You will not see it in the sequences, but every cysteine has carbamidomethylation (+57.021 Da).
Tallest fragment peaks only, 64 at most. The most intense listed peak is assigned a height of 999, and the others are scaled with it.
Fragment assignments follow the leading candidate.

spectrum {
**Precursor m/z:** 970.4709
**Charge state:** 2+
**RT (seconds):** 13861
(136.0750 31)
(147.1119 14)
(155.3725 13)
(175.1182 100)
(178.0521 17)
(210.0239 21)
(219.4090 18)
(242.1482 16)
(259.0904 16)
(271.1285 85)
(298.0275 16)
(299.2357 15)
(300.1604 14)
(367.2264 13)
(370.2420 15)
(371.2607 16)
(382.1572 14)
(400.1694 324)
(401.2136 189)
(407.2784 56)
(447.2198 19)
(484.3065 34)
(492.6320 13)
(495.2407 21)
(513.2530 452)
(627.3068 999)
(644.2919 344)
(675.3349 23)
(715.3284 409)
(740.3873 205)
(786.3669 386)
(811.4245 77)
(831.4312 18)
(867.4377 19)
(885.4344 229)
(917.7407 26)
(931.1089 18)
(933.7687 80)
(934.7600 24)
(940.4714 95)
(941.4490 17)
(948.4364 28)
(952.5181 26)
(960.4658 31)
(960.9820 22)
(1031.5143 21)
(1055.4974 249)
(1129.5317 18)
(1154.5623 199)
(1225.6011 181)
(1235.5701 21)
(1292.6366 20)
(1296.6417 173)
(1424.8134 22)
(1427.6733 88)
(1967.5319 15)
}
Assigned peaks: 627.31 y5; 513.25 b4; 715.33 b6; 786.37 b7; 644.29 b5; 400.17 b3; 1055.50 y9; 885.43 b8; 740.39 y6; 1154.56 y10; 401.21 y3; 1225.60 y11; 1296.64 y12; 175.12 y1; 940.47 y8; 1427.67 y13; 271.13 b2; 811.42 y7; 495.24 b4-H2O; 242.15 internal-AAV; 259.09 internal-EE; 382.16 b3-H2O
Candidate: [Formyl]-IEELMAAVDEAIPEPER
Confidence in the match: 0.90
Modifications: formylation on the N-terminus; Formula: C83H134N20O31S; Calculated mass: 1938.9245 Da; Precursor mass error: +1.4 ppm; Explained intensity: 86%; Backbone bonds with an ion: 13 of 16; Residues whose order the peaks leave open: I1-E2, P13-E14, P15-E16

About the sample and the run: The sample: organism: Synechococcus; treatment: cyanophage infection. Digestion protease: trypsin. The peptide ions were fragmented by HCD; the mass spectrometer was Q Exactive.